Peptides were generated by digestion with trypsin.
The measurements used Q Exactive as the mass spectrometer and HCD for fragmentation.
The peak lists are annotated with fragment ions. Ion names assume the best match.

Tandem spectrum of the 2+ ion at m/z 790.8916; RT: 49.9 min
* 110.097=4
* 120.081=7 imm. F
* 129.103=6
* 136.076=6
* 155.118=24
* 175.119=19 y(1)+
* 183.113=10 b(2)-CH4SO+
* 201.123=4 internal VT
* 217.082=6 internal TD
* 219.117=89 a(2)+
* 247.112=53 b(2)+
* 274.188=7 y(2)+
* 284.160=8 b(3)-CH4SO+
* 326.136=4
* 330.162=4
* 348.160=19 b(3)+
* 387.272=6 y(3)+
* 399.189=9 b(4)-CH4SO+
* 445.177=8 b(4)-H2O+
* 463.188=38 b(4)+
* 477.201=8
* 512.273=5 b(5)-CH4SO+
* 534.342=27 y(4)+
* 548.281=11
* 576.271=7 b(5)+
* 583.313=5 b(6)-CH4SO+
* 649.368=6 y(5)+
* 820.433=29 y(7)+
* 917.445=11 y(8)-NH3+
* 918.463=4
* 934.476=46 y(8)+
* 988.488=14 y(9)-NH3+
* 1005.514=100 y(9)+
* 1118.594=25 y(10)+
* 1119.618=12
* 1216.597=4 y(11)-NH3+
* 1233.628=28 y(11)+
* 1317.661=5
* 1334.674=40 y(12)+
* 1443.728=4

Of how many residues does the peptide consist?
Peptide length = 14 residues.

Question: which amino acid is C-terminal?
R, that is, arginine.

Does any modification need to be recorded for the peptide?
Yes. Present: oxidation on M1.

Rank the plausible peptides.
M(+15.99)VTDIANGNDFLVR
Match confidence: 0.99

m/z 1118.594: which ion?
The signal at m/z 1118.594 is annotated y(10)+: the last 10 residues (IANGNDFLVR), charge 1+.

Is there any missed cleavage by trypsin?
No, none.